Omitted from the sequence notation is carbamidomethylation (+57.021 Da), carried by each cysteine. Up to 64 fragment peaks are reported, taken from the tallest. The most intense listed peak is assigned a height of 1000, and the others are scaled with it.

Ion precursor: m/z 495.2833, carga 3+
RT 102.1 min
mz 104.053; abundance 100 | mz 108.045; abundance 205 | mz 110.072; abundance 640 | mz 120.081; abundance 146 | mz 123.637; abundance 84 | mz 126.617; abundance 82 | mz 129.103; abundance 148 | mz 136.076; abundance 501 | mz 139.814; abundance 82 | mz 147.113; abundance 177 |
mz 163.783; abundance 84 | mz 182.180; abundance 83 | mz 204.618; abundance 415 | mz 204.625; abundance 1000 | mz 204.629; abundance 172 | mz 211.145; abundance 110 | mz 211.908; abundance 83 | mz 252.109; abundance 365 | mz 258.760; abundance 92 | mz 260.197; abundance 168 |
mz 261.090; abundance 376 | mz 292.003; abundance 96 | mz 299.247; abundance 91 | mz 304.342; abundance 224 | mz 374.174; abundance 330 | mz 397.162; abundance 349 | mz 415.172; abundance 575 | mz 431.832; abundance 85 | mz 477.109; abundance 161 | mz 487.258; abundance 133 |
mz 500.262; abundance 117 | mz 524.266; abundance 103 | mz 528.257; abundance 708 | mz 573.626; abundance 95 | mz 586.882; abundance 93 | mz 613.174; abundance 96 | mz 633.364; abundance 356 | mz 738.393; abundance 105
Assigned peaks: 104.053 is imm M, 110.072 is imm H, 129.103 is y1-18, 136.076 is imm Y, 147.113 is y1, 211.145 is int LP, 252.109 is b2, 260.197 is y2, 261.090 is int ME, 374.174 is int IME, 397.162 is b3-18, 415.172 is b3, 487.258 is int LIME, 500.262 is a4, 528.257 is b4, 633.364 is y5, 738.393 is b6
Sequences that fit:
- HNYLPLIMEILK: very strong, 99%
Formula: C70H114N16O17S
Calculated monoisotopic mass: 1482.8269 Da
Mass error: +0.8 ppm
Matched intensity: 60%
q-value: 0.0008

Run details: Digested with trypsin. Instrument for these spectra: Q Exactive.